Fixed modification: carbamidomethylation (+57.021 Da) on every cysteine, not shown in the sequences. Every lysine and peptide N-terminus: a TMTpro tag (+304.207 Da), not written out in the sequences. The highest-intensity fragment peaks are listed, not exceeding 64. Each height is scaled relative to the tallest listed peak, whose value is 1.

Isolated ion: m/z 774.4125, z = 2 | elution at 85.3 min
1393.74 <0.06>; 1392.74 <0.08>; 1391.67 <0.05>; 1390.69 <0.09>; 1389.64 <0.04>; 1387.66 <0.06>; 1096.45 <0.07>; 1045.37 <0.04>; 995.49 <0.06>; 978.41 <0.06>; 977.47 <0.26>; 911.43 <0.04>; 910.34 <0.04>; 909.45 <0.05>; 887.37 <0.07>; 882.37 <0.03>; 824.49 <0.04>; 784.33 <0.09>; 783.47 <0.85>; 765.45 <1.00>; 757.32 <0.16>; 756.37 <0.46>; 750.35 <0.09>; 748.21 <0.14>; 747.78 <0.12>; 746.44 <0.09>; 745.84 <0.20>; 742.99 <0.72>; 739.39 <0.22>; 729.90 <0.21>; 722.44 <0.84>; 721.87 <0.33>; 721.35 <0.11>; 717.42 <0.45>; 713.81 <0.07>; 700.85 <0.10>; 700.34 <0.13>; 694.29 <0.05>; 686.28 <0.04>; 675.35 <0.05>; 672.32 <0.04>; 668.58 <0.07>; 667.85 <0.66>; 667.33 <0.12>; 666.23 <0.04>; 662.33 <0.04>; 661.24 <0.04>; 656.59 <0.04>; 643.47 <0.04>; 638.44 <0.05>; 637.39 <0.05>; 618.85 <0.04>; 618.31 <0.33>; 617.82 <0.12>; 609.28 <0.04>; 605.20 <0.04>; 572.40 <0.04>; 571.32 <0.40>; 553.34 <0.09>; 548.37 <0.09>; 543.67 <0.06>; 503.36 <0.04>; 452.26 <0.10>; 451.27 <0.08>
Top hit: FTPDPDLWPR
Match confidence: secure
Close rivals: none
Chemical formula: C67[13C]7H107N15[15N]2O19
Precursor mass error: -0.0 ppm
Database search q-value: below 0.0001
Residues the ladder does not order: P3-D4, L7-R10
What each peak is: 452.26 b1, 553.34 b2, 571.32 y4, 572.40 y4 isotope, 686.28 y5, 783.47 y6, 784.33 y6 isotope, 977.47 b6, 995.49 y8, 1096.45 y9

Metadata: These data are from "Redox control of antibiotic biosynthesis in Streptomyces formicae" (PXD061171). The material is from Streptomyces formicae. Sample conditions: material: whole-cell biomass; medium: SFM agar; time: 5 days growth. Digestion protease: trypsin. The spectra come from Orbitrap Eclipse, and fragmentation was by CID. Fragments were measured at unit resolution, so match them within 0.5 m/z.